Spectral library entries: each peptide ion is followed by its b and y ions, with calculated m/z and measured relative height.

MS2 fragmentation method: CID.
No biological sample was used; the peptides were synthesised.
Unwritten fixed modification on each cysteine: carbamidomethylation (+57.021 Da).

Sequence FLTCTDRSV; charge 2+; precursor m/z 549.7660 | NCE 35
205.1183,3.9 "y2"
261.1598,31.4 "b2"
361.2194,5.9 "y3"
362.2074,15.7 "b3"
419.6898,47.1 "y7++"
447.7105,2.0 "b7++"
476.2463,17.7 "y4"
491.2266,19.6 "b8++"
522.2381,5.9 "b4"
577.2940,19.6 "y5"
737.3246,27.4 "y6"
738.3127,9.8 "b6"
838.3723,100.0 "y7"
894.4138,9.8 "b7"
981.4459,2.0 "b8"

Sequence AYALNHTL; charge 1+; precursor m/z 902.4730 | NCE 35
306.1448,2.0 "b3"
370.2085,14.0 "y3"
419.2289,2.0 "b4"
484.2514,12.0 "y4"
533.2719,2.0 "b5"
597.3355,10.0 "y5"
668.3726,36.0 "y6"
670.3307,74.0 "b6"
771.3784,100.0 "b7"
831.4359,2.0 "y7"

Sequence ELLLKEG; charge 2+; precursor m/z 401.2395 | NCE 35
205.0819,3.0 "y2"
243.1339,5.0 "b2"
280.1761,11.0 "y5++"
333.1768,100.0 "y3"
336.7182,1.0 "y6++"
356.2180,3.0 "b3"
363.7234,1.0 "b6++"
446.2609,25.0 "y4"
469.3021,1.0 "b4"
559.3450,13.0 "y5"
597.3970,2.0 "b5"

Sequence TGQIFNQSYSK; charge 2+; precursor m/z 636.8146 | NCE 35
234.1448,7.0 "y2"
287.1350,27.0 "b3"
397.2082,10.0 "y3"
400.2191,19.0 "b4"
437.2087,2.0 "y7++"
484.2402,23.0 "y4"
547.2875,12.0 "b5"
557.7800,19.0 "y9++"
586.2908,3.0 "y10++"
612.2988,11.0 "y5"
661.3304,3.0 "b6"
726.3417,45.0 "y6"
789.3890,6.0 "b7"
873.4101,100.0 "y7"
876.4210,4.0 "b8"
986.4942,45.0 "y8"
1039.4844,6.0 "b9"
1114.5527,2.0 "y9"
1126.5164,3.0 "b10"

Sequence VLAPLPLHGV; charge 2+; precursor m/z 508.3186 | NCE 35
213.1598,42.0 "b2"
284.1969,37.0 "b3"
312.1666,9.0 "y3"
366.7238,30.0 "y7++"
402.2423,72.0 "y8++"
449.7791,3.0 "b9++"
458.7844,2.0 "y9++"
494.3337,10.0 "b5"
522.3035,17.0 "y5"
635.3875,2.0 "y6"
704.4705,3.0 "b7"
732.4403,100.0 "y7"
803.4774,47.0 "y8"